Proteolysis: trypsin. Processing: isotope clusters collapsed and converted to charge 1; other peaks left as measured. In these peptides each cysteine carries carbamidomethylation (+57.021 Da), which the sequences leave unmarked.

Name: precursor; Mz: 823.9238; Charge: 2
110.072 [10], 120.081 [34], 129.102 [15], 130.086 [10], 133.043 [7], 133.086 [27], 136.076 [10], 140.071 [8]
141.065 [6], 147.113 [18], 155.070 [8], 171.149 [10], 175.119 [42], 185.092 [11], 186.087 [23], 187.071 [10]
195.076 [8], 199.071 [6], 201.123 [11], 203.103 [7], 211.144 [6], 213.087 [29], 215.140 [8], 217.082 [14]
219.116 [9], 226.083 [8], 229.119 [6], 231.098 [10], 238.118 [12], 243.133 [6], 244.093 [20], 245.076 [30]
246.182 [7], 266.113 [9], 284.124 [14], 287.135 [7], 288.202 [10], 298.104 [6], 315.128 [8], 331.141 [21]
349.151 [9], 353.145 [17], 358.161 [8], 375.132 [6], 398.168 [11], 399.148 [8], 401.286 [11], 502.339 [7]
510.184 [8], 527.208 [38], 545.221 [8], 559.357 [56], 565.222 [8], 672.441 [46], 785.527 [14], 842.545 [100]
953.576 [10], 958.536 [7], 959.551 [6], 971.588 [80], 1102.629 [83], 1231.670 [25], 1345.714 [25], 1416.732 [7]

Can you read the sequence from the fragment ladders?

For the precursor at m/z 823.9238 in charge state 2+, the neutral mass is 1645.833 Da.

y-ion series, C-terminus onward, starting at 19.018 (water plus a proton):
y1 175.119: +156.101 = R
y2 288.202: +113.083 = L/I
y3 401.286: +113.084 = L/I
y4 502.339: +101.053 = T
y5 559.357: +57.018 = G
y6 672.441: +113.084 = L/I
y7 785.527: +113.086 = L/I
y8 842.545: +57.018 = G
y9 971.588: +129.043 = E
y10 1102.629: +131.041 = M
y11 1231.670: +129.041 = E
y12 1345.714: +114.044 = N
Between the last y ion and the whole peptide (MH+): 301.13 = residues left unassigned

b ions in order from the N-terminus, measured from a proton (1.007):
b2 231.098: +230.091 = perhaps E + T, or M + V (order unknown)
b ion 545.221: +314.123 = perhaps Q + W (order unknown)

b 231.098 plus y 1345.714 differs from the neutral mass plus two protons by 71.04 = A

Together the steps give (230.091 Da)ANEMEGLLGTLLR, with each open stretch written as its mass. L stands for leucine or isoleucine, which have the same mass.

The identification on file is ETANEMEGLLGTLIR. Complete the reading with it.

230.091: ET, 230.090 by calculation
The whole peptide comes to 1645.835 Da, against 1645.833 measured.

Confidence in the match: near certain
Peak identities: {"y8": 842.545, "y10": 1102.629, "y9": 971.588, "y5": 559.357, "y6": 672.441, "y1": 175.119, "b5-18": 527.208, "b2-18": 213.087, "y12": 1345.714, "y11": 1231.670, "internal-AN": 186.087, "internal-NE": 244.093, "b3-18": 284.124, "y7": 785.527, "b4-18": 398.168, "y3": 401.286, "y9-18": 953.576, "b2": 231.098, "internal-EG": 187.071, "y2": 288.202, "internal-ANE": 315.128, "b5": 545.221, "internal-NE-18": 226.083, "b4-17": 399.148, "internal-TL": 215.140, "a2": 203.103, "internal-TAN": 287.135, "y4": 502.339, "internal-NEM": 375.132}